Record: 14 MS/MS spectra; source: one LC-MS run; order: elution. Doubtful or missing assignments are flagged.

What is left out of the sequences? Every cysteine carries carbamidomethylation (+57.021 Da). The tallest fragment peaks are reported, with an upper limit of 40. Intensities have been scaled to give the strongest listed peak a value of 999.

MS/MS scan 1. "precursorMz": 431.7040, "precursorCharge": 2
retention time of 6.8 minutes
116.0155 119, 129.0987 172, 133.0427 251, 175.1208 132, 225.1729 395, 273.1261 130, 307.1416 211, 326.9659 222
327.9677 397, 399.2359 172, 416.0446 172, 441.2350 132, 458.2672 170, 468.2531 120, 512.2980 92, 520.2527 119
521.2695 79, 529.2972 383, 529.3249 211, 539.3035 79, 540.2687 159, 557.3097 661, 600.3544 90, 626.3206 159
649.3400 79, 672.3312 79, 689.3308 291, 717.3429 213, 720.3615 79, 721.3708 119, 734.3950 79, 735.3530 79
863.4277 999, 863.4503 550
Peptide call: not identified

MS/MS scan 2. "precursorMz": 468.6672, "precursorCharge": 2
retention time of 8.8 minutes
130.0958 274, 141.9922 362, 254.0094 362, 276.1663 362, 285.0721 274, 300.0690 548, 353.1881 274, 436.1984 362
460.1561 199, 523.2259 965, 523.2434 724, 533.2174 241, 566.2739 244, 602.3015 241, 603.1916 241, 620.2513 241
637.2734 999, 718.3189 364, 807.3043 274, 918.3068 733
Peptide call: unknown

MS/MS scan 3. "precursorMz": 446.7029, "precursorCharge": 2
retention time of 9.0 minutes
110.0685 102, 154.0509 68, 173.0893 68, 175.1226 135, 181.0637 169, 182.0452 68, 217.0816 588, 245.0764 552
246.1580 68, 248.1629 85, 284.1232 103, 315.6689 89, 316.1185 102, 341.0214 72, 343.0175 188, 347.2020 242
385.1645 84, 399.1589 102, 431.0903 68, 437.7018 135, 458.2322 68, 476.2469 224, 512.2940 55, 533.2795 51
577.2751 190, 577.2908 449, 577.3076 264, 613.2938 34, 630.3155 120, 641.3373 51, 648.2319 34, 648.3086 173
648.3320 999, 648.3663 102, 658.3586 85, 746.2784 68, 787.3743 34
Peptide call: DEATETAR (high)
Peak identities:
- 173.0893: internal-AT
- 175.1226: y1
- 217.0816: a2
- 245.0764: b2
- 246.1580: y2
- 315.6689: y6-H2O^2+
- 316.1185: b3
- 347.2020: y3
- 399.1589: b4-H2O
- 437.7018: prec-H2O^2+
- 458.2322: y4-H2O
- 476.2469: y4
- 577.2908: y5
- 630.3155: y6-H2O
- 648.3320: y6

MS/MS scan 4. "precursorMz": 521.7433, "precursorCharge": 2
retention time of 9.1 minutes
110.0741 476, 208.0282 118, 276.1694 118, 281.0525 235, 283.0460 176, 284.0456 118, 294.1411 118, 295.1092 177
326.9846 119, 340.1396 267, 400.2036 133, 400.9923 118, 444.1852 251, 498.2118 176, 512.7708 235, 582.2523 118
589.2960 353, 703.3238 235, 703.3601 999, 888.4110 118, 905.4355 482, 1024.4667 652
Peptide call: (+42.01)-M(+15.99)HAM(+15.99)TIHK (low)
Peak identities:
- 110.0741: imm(H)

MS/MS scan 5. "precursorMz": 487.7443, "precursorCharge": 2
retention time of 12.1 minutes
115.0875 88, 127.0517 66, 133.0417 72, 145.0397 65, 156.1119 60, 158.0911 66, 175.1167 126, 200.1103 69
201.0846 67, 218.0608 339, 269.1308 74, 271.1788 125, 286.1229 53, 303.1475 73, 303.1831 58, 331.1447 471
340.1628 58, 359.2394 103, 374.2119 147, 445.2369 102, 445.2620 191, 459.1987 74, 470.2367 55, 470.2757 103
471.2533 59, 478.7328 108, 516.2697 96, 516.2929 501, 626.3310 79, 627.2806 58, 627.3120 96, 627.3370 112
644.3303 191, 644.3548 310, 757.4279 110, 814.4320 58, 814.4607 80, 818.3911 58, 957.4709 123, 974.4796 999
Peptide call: CGLQAAAQR (high)
Peak identities:
- 133.0417: a1
- 158.0911: y1-NH3
- 175.1167: y1
- 218.0608: b2
- 303.1475: a3
- 303.1831: y2
- 331.1447: b3
- 374.2119: y3
- 445.2620: y4
- 459.1987: b4
- 478.7328: prec-H2O^2+
- 516.2929: y5
- 627.3120: y6-NH3
- 644.3548: y6
- 757.4279: y7
- 814.4607: y8
- 974.4796: prec

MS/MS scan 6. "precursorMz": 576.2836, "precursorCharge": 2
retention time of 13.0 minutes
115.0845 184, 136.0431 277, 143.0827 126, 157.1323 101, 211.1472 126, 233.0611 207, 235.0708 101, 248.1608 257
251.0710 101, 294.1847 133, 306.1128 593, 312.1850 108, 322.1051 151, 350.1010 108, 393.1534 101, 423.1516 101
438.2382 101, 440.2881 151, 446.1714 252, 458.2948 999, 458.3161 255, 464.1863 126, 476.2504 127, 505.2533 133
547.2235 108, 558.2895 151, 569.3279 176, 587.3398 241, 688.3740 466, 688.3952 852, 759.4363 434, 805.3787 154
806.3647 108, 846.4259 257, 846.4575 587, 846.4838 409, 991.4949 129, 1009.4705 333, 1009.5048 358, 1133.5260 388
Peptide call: unknown

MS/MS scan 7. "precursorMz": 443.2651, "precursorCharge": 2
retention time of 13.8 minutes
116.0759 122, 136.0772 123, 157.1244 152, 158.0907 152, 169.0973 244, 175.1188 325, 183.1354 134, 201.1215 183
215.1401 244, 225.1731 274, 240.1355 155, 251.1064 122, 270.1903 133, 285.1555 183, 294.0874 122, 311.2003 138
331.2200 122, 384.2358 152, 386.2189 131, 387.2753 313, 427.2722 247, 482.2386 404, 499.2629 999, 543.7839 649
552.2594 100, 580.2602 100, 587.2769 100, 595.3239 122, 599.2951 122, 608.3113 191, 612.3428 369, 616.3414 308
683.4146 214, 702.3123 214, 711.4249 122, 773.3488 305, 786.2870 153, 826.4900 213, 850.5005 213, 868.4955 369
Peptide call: RLNDLVR (fairly high)
Peak identities:
- 158.0907: y1-NH3
- 175.1188: y1
- 270.1903: b2
- 384.2358: b3
- 387.2753: y3
- 482.2386: b4-NH3
- 499.2629: b4
- 595.3239: b5-NH3
- 612.3428: b5
- 616.3414: y5
- 683.4146: a6
- 711.4249: b6

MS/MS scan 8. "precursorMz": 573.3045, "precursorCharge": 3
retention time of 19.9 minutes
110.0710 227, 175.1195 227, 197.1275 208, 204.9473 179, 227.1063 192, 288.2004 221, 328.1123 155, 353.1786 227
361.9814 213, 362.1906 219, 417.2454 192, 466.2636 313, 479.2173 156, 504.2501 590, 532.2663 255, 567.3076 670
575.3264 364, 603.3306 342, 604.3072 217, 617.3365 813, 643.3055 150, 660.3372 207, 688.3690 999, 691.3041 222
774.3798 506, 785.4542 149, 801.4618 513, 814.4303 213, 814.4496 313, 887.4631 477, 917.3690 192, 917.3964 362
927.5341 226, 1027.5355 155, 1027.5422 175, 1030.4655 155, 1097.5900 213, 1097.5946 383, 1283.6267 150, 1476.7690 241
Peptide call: unknown

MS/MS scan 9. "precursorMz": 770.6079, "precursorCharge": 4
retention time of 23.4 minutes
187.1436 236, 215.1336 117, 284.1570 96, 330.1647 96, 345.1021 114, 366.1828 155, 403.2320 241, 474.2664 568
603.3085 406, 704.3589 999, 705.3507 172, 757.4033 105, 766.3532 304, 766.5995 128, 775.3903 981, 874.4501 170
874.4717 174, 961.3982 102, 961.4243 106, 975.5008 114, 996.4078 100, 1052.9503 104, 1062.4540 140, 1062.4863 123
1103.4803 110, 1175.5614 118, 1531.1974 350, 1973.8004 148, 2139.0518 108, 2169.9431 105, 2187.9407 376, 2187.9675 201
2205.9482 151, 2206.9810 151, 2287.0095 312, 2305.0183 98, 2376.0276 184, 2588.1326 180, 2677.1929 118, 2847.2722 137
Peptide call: TIDNDIDCTDVTFGHDTALTVATEAIDR (fairly high)
Peak identities:
- 187.1436: a2
- 215.1336: b2
- 330.1647: b3
- 345.1021: internal-DND
- 403.2320: y3
- 474.2664: y4
- 603.3085: y5
- 704.3589: y6
- 705.3507: y6 isotope
- 766.3532: prec-NH3^4+
- 766.5995: prec-NH3^4+ isotope
- 775.3903: y7
- 874.4717: y8
- 975.5008: y9
- 996.4078: b18^2+
- 1052.9503: b19^2+
- 1103.4803: b20^2+
- 1973.8004: b18-H2O
- 2187.9407: b20-H2O
- 2205.9482: b20
- 2206.9810: b20 isotope
- 2287.0095: b21-H2O
- 2305.0183: b21
- 2376.0276: b22
- 2588.1326: b24-H2O
- 2677.1929: b25
- 2847.2722: y26-H2O

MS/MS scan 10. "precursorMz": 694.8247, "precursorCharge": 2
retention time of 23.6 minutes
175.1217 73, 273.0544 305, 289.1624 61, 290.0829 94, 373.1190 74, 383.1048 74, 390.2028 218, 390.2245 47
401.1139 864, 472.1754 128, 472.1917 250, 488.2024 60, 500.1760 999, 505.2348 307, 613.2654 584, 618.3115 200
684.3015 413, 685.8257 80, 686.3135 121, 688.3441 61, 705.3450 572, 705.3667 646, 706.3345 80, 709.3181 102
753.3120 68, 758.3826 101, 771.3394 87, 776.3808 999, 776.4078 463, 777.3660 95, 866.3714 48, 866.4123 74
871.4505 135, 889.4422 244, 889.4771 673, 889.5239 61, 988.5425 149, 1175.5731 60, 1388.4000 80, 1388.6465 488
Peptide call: FCRYFDVEPR (low)
Peak identities:
- 175.1217: y1
- 685.8257: prec-H2O^2+
- 686.3135: prec-NH3^2+
- 1388.6465: prec

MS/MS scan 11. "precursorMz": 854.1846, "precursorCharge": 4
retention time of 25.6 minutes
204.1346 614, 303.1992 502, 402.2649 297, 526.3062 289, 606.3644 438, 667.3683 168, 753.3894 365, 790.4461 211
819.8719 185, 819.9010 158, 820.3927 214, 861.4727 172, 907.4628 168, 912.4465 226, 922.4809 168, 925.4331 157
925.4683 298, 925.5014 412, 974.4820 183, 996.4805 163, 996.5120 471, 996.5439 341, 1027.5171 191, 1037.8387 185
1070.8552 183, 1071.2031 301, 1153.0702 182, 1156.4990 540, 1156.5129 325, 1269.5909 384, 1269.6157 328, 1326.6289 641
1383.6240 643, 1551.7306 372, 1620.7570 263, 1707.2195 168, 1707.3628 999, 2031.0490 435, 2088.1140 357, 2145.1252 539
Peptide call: AAVQRPSSDDELGGPASPLVLDEIAATM(+15.99)GFVVGK (high)
Peak identities:
- 204.1346: y2
- 303.1992: y3
- 402.2649: y4
- 526.3062: b5
- 606.3644: y6
- 667.3683: internal-PLVLDE
- 753.3894: y7
- 790.4461: y8-CH4SO
- 819.9010: b17^2+
- 820.3927: b17^2+ isotope
- 861.4727: y9-CH4SO
- 907.4628: y9-H2O
- 912.4465: b9
- 925.4683: y9
- 974.4820: b20^2+
- 996.5120: y10
- 1027.5171: b10
- 1153.0702: b23^2+
- 1156.5129: b11
- 1269.6157: b12
- 1326.6289: b13
- 1383.6240: b14
- 1551.7306: b16
- 1620.7570: b17-H2O
- 1707.3628: prec^2+
- 2031.0490: y20
- 2088.1140: y21
- 2145.1252: y22

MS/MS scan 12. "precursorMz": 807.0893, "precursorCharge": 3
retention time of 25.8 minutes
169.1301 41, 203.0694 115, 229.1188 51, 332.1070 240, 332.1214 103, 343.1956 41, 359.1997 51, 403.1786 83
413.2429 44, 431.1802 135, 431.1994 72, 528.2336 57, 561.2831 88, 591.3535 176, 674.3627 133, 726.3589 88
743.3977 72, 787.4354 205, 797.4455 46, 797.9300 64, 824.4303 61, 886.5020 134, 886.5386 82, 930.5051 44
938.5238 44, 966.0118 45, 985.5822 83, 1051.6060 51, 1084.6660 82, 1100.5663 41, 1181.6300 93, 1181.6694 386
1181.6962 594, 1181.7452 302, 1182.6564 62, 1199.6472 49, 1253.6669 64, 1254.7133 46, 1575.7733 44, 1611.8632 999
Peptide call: unidentified

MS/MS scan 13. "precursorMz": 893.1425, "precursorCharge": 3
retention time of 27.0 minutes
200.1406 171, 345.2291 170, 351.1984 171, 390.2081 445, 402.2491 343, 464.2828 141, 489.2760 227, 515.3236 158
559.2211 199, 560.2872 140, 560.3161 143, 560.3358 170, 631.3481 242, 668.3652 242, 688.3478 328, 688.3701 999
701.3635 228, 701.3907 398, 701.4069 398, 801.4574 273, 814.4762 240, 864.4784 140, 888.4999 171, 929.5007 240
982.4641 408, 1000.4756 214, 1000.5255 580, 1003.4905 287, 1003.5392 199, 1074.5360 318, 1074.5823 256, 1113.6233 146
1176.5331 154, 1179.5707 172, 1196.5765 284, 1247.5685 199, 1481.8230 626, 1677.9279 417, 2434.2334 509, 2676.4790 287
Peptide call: unassigned

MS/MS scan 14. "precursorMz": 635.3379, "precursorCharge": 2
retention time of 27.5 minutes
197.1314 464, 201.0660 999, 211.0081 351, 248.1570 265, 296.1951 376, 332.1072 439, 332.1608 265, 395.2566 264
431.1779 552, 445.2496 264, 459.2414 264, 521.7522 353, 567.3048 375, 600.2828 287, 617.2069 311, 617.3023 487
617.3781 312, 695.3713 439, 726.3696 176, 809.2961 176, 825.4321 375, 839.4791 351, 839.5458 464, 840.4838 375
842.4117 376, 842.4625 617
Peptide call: unknown

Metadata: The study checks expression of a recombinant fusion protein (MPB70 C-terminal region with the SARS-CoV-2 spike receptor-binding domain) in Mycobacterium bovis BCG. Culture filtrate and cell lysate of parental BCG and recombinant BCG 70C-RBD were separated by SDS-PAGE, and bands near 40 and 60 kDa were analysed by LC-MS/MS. The protease used was trypsin. Instrument | TripleTOF 5600.